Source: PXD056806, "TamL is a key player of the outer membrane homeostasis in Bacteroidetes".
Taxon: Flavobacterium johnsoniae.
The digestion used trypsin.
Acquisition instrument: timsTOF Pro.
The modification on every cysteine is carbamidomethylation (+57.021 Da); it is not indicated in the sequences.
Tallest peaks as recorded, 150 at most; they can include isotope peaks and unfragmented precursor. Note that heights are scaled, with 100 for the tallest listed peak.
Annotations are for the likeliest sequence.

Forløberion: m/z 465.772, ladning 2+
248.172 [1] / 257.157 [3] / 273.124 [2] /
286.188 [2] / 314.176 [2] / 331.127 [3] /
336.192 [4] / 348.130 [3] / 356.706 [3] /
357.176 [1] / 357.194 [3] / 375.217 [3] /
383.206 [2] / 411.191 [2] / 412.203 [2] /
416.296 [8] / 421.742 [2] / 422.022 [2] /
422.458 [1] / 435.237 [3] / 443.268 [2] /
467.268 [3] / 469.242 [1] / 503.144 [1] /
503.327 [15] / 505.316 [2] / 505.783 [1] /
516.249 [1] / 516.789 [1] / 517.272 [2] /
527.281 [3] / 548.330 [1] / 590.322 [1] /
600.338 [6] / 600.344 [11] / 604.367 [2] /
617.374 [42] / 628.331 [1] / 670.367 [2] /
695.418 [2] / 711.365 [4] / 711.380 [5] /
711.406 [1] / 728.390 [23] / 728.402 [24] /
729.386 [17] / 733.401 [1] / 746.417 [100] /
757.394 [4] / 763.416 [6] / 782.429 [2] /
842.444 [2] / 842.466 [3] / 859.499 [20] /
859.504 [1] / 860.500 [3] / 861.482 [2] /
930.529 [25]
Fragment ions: y6 (746.42) | y5 (617.37) | y6-H2O (728.40) | y7 (859.50) | y4 (503.33) | y5-NH3 (600.34) | y3 (416.30) | a6 (600.34) | y7-NH3 (842.47) | y7 iso1 (860.50) | int(ENS) (331.13) | y7-NH3²⁺ (421.74) | b4-NH3 (411.19) | y2-NH3 (286.19) | b3 (314.18) | int(LEN) (357.18) | b6 (628.33)
Peptide: ALENSLKR (99%)
Calculated mass: 929.5294 Da
Explained intensity: 62%
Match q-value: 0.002
Precursor neutral mass: 929.529 Da
Specificity: one end was not made by the enzyme
Order taken from the database: K7-R8